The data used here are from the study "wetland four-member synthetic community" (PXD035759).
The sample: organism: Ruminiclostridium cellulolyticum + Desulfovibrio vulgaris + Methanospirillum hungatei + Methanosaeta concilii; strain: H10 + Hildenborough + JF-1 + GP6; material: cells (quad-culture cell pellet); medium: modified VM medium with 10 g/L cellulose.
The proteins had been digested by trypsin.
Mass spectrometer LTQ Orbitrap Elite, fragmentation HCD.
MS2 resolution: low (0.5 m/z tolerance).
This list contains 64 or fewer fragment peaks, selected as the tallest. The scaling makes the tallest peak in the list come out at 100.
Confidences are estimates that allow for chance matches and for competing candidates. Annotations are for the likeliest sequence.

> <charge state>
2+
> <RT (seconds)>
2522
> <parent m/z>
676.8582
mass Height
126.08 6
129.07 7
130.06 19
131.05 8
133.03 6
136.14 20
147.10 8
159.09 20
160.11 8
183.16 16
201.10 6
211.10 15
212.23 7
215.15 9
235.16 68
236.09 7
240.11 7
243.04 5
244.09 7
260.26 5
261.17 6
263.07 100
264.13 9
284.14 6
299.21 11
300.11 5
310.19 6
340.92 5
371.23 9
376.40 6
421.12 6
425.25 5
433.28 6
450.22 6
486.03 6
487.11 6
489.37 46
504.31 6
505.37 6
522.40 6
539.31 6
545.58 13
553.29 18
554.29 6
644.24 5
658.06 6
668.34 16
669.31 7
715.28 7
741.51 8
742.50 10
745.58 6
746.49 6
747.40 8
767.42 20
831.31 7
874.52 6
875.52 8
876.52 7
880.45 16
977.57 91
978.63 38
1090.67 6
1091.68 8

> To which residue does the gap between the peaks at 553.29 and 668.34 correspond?
Spacing 115.05 -> aspartate (D), residue mass 115.03.

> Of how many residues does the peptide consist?
11 residues long.

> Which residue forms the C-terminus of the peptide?
The residue is lysine (K).

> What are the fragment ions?
263.07: b2
977.57: y8
235.16: a2
489.37: y8++
978.63: y8 isotope
136.14: Imm-Y
767.42: y6
130.06: y1-NH3
553.29: y4
880.45: y7
668.34: y5
147.10: y1
669.31: y5 isotope
129.07: y1-H2O
1090.67: y9
554.29: y4 isotope
376.40: b3

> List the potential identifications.
VYIPLVDNYEK (secure)

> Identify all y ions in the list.
y1, y4, y5, y6, y7, y8 and y9.